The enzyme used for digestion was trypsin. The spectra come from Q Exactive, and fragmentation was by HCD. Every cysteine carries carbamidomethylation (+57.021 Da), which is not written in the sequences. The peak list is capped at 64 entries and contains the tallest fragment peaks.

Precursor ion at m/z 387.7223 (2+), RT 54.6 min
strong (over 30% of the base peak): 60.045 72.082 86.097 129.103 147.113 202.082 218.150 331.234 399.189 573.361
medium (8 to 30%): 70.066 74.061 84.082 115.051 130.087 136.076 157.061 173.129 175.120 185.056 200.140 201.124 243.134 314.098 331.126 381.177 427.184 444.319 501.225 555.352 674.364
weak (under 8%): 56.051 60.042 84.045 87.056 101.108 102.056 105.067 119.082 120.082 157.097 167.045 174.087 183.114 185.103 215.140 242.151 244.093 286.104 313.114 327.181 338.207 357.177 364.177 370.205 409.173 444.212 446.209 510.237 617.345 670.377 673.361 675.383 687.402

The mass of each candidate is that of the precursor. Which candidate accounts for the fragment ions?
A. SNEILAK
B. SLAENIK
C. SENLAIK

It is A, SNEILAK. How many b and y ions match? 9 for A, 3 for B and 6 for C.

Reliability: 99%
Annotated peaks:
60.045: a1
86.097: L/I immonium
331.234: y3
218.150: y2
147.113: y1
202.082: b2
573.361: y5
129.103: y1-H2O
185.056: b2-NH3
444.319: y4
130.087: y1-NH3
84.082: K-NH3 immonium
331.126: b3
314.098: b3-NH3
427.184: b4-NH3
200.140: y2-H2O
555.352: y5-H2O
201.124: y2-NH3
243.134: EI internal
670.377: y6-NH3
174.087: a2
87.056: N immonium
84.045: E-H2O immonium
215.140: EI-CO internal
102.056: E immonium
313.114: b3-H2O
244.093: NE internal
687.402: y6
357.177: NEI internal
444.212: b4
101.108: K immonium